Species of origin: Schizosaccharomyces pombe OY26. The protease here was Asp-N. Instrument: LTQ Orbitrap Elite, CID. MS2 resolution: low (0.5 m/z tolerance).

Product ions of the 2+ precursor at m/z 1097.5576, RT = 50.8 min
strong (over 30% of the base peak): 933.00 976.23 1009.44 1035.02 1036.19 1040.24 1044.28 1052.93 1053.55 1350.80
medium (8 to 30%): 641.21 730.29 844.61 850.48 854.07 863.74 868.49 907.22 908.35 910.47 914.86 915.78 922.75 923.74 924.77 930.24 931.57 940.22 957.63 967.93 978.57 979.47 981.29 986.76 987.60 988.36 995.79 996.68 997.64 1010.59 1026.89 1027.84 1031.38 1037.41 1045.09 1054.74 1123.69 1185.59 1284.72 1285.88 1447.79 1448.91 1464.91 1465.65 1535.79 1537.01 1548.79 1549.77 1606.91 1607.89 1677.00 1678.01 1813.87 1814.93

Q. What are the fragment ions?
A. 730.29 -> b6-NH3+, 910.47 -> b7+, 957.63 -> y9+, 976.23 -> y17++, 1009.44 -> b8+, 1010.59 -> b8+ isotope, 1040.24 -> y18++, 1052.93 -> b18++, 1185.59 -> y11+, 1284.72 -> y12+, 1285.88 -> y12+ isotope, 1350.80 -> b11+, 1447.79 -> y13+, 1535.79 -> b13+, 1548.79 -> y14+, 1549.77 -> y14+ isotope, 1606.91 -> b14+, 1607.89 -> b14+ isotope, 1677.00 -> y15+, 1678.01 -> y15+ isotope, 1813.87 -> y16+, 1814.93 -> y16+ isotope

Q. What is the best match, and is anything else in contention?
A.
- DKHHQTYVNNLNAAQEKLA [0.99]

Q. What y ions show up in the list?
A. y9, y11, y12, y13, y14, y15, y16, y17 and y18.

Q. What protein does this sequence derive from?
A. Superoxide dismutase [Mn], mitochondrial (sod2, Q9UQX0), residues 52 to 70.